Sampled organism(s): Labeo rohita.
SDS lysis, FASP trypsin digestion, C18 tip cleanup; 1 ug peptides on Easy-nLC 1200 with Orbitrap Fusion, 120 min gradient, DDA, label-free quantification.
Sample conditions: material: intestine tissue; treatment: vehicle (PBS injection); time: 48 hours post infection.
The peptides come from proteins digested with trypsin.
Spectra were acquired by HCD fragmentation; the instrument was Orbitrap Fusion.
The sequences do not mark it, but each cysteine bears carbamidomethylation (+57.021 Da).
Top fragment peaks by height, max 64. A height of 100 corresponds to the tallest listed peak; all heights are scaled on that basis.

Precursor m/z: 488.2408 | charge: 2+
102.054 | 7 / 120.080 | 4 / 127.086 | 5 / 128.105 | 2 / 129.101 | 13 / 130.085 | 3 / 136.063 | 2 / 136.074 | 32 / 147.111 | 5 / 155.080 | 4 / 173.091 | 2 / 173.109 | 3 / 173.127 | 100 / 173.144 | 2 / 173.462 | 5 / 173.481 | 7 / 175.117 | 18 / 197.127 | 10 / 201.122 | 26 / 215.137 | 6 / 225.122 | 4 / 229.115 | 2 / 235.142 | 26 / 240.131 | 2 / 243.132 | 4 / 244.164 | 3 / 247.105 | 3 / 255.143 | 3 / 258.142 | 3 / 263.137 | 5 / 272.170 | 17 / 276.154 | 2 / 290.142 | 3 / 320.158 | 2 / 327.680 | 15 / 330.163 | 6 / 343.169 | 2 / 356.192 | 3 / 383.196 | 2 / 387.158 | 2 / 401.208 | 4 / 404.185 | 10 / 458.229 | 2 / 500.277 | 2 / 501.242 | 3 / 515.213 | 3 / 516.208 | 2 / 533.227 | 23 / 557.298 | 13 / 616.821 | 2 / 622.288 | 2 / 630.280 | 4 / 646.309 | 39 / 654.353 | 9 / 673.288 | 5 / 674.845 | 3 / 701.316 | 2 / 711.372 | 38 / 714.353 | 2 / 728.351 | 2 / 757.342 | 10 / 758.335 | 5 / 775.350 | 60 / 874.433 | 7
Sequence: SLELENDR [0.99]
Elemental formula: C39H66N12O17 | Explained intensity: 52% | Bonds covered: 6 of 7 | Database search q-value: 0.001 | Order not shown by the fragments: S1-L2
Explained peaks:
102.054 | 7 (imm E) / 120.080 | 4 (?) / 127.086 | 5 (?) / 128.105 | 2 (?) / 129.101 | 13 (?) / 130.085 | 3 (?) / 136.063 | 2 (?) / 136.074 | 32 (?) / 147.111 | 5 (?) / 155.080 | 4 (?) / 173.091 | 2 (?) / 173.109 | 3 (?) / 173.127 | 100 (a2) / 173.144 | 2 (?) / 173.462 | 5 (?) / 173.481 | 7 (?) / 175.117 | 18 (y1) / 197.127 | 10 (?) / 201.122 | 26 (b2) / 215.137 | 6 (internal LE-CO) / 225.122 | 4 (internal LE-H2O) / 229.115 | 2 (?) / 235.142 | 26 (?) / 240.131 | 2 (?) / 243.132 | 4 (internal LE) / 244.164 | 3 (?) / 247.105 | 3 (?) / 255.143 | 3 (?) / 258.142 | 3 (?) / 263.137 | 5 (?) / 272.170 | 17 (?) / 276.154 | 2 (?) / 290.142 | 3 (y2) / 320.158 | 2 (?) / 327.680 | 15 (?) / 330.163 | 6 (b3) / 343.169 | 2 (?) / 356.192 | 3 (?) / 383.196 | 2 (?) / 387.158 | 2 (y3-NH3) / 401.208 | 4 (?) / 404.185 | 10 (y3) / 458.229 | 2 (?) / 500.277 | 2 (?) / 501.242 | 3 (?) / 515.213 | 3 (y4-H2O) / 516.208 | 2 (?) / 533.227 | 23 (y4) / 557.298 | 13 (?) / 616.821 | 2 (?) / 622.288 | 2 (?) / 630.280 | 4 (?) / 646.309 | 39 (y5) / 654.353 | 9 (?) / 673.288 | 5 (?) / 674.845 | 3 (?) / 701.316 | 2 (?) / 711.372 | 38 (?) / 714.353 | 2 (?) / 728.351 | 2 (?) / 757.342 | 10 (y6-H2O) / 758.335 | 5 (?) / 775.350 | 60 (y6) / 874.433 | 7 (?)
Likely interfering peptide: VYGPGVEPR, charge 2, m/z 487.26; its peaks: b2 263.14, y2 272.17, b3 320.16, y3 401.21, y4 500.28, y5 557.30, y6 654.35, y7 711.37, y8 874.43